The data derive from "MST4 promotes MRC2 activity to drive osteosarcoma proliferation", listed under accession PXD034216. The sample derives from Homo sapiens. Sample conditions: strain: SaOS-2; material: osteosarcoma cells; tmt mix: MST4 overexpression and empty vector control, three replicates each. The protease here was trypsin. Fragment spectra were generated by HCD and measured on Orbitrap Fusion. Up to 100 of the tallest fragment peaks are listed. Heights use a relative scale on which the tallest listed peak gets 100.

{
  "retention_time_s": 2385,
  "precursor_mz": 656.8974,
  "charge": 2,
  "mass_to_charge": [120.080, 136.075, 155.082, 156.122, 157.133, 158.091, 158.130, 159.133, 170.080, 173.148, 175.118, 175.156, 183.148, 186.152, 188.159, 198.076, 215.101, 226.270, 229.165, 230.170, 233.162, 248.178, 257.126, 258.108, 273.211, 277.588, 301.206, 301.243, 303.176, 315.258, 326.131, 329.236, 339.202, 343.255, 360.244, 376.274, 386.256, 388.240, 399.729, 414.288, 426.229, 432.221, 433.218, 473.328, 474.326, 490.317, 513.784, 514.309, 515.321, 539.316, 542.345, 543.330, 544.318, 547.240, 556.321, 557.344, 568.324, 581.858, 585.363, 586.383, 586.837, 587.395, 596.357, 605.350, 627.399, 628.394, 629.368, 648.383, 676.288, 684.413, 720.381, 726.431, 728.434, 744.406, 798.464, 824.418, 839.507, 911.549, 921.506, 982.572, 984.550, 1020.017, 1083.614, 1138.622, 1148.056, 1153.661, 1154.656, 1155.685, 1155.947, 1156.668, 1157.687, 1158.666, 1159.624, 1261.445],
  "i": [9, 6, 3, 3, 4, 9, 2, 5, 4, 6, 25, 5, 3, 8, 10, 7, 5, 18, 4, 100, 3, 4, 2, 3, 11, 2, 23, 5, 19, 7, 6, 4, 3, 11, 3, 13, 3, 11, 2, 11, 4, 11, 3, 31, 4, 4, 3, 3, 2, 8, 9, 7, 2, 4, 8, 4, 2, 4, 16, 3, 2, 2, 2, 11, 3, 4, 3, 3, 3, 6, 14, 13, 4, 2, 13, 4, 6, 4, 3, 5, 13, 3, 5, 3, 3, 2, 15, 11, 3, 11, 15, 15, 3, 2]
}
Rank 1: (tmt)-VGQAVNLAVGR (high)
Chemical formula: C54[13C]4H102N17[15N]O16; Mass error: -1.8 ppm; Explained intensity: 31%; Bond coverage: 9 of 10; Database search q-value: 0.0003; Species: Homo sapiens; Order taken from the database: V9-G10
Peak assignments:
- y1-NH3, 158.091
- y1, 175.118
- whole tag, 230.170
- a1, 301.243
- b1, 329.236
- b2, 386.256
- b3, 514.309
- y5, 515.321
- b4-NH3, 568.324
- b4, 585.363
- y6, 629.368
- precursor-NH3 2+, 648.383
- b5, 684.413
- y7, 728.434
- b6, 798.464
- b7, 911.549
- b8, 982.572
- y10, 984.550